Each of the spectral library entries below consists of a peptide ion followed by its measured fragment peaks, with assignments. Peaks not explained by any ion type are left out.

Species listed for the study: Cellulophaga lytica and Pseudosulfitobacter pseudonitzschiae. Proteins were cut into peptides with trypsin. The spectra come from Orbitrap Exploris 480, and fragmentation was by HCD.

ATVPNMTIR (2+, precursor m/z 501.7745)
BEGIN PEAKS
145.097 ... 37 (a_2)
155.081 ... 73 (b_2-H2O)
173.092 ... 95 (b_2)
175.119 ... 74 (y_1)
187.144 ... 156 (int. TI-CO)
212.103 ... 45 (int. PN)
215.139 ... 35 (int. TI)
254.150 ... 126 (b_3-H2O)
271.177 ... 18 (y_2-NH3)
288.204 ... 20 (y_2)
357.685 ... 55 (y_6-NH3^2)
366.197 ... 339 (y_6^2)
389.249 ... 27 (y_3)
415.734 ... 36 (y_7^2)
520.292 ... 73 (y_4)
617.308 ... 20 (y_5-NH3)
634.335 ... 161 (y_5)
714.363 ... 40 (y_6-NH3)
731.387 ... 1000 (y_6)
830.461 ... 85 (y_7)
END PEAKS
Match confidence: 99%

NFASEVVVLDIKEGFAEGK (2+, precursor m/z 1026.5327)
BEGIN PEAKS
120.081 ... 95 (imm. F)
129.102 ... 153 (y_1-H2O)
147.112 ... 68 (y_1)
204.134 ... 252 (y_2)
213.160 ... 59 (int. VL)
234.124 ... 520 (a_2)
245.093 ... 59 (b_2-NH3)
262.119 ... 814 (b_2)
288.118 ... 61 (int. ASE)
333.154 ... 689 (b_3)
387.189 ... 165 (y_4-NH3)
402.177 ... 132 (b_4-H2O)
403.164 ... 60 (b_4-NH3)
404.214 ... 175 (y_4)
415.221 ... 94 (int. SEVV)
420.188 ... 198 (b_4)
531.219 ... 434 (b_5-H2O)
549.230 ... 409 (b_5)
551.277 ... 71 (y_5)
608.305 ... 258 (y_6)
620.305 ... 163 (a_6)
630.288 ... 162 (b_6-H2O)
631.275 ... 282 (b_6-NH3)
648.299 ... 569 (b_6)
729.358 ... 120 (b_7-H2O)
730.342 ... 224 (b_7-NH3)
737.347 ... 270 (y_7)
747.367 ... 384 (b_7)
752.428 ... 61 (y_14^2)
829.408 ... 107 (b_8-NH3)
846.433 ... 177 (b_8)
865.441 ... 363 (y_8)
895.984 ... 166 (y_17^2)
959.526 ... 69 (b_9)
960.514 ... 71 (y_9-H2O)
978.526 ... 500 (y_9)
1018.032 ... 154 (prec-NH3^2)
1074.548 ... 86 (b_10)
1075.544 ... 99 (y_10-H2O)
1093.553 ... 708 (y_10)
1188.624 ... 73 (y_11-H2O)
1206.638 ... 939 (y_11)
1305.706 ... 1000 (y_12)
1386.770 ... 61 (y_13-H2O)
1404.776 ... 883 (y_13)
1503.842 ... 286 (y_14)
1632.890 ... 116 (y_15)
1790.959 ... 78 (y_17)
END PEAKS
Match confidence: 90%

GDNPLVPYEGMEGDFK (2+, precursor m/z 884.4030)
BEGIN PEAKS
120.081 ... 15 (imm. F)
129.102 ... 51 (y_1-H2O)
136.076 ... 23 (imm. Y)
147.113 ... 19 (y_1)
183.149 ... 40 (int. PL-CO)
211.144 ... 83 (int. PL)
287.099 ... 52 (b_3)
294.181 ... 18 (y_2)
310.212 ... 38 (int. PLV)
318.111 ... 46 (int. EGM)
325.188 ... 27 (int. NPL)
367.126 ... 30 (b_4-NH3)
384.151 ... 87 (b_4)
447.190 ... 18 (int. PYEG)
469.241 ... 86 (a_5)
480.208 ... 79 (b_5-NH3)
497.234 ... 85 (b_5)
568.308 ... 44 (a_6)
579.278 ... 161 (b_6-NH3)
586.747 ... 30 (y_10^2)
595.272 ... 30 (y_5)
596.304 ... 131 (b_6)
707.274 ... 25 (int. PYEGME)
783.333 ... 79 (y_7)
912.380 ... 45 (y_8)
1154.487 ... 38 (y_10-H2O)
1172.493 ... 1000 (y_10)
1271.561 ... 102 (y_11)
END PEAKS
Match confidence: 99%

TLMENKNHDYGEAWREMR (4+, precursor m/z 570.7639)
BEGIN PEAKS
104.053 ... 68 (imm. M)
175.119 ... 61 (y_1)
187.144 ... 902 (a_2)
215.139 ... 187 (b_2)
233.095 ... 50 (int. ME-CO)
243.146 ... 29 (int. NK)
261.091 ... 44 (int. ME)
306.160 ... 95 (y_2)
424.713 ... 70 (y_6^2)
483.880 ... 27 (y_11^3)
517.230 ... 57 (y_16^4)
517.482 ... 49 (y_16^4 13C)
517.741 ... 55 (y_8^2)
545.502 ... 40 (y_17^4)
545.752 ... 42 (y_17^4 13C)
564.593 ... 42 (y_13^3)
564.931 ... 52 (y_13^3 13C)
566.511 ... 37 (prec-NH3^4)
599.278 ... 263 (y_9^2)
602.610 ... 188 (y_14^3)
645.625 ... 159 (y_15^3)
656.791 ... 146 (y_10^2)
689.305 ... 1000 (y_16^3)
725.320 ... 183 (y_11^2)
726.997 ... 77 (y_17^3)
773.836 ... 35 (y_12-NH3^2)
782.343 ... 234 (y_12^2)
814.374 ... 42 (b_7-NH3)
846.390 ... 52 (y_13^2)
846.892 ... 62 (y_13^2 13C)
903.414 ... 90 (y_14^2)
967.934 ... 45 (y_15^2)
END PEAKS
Match confidence: 99%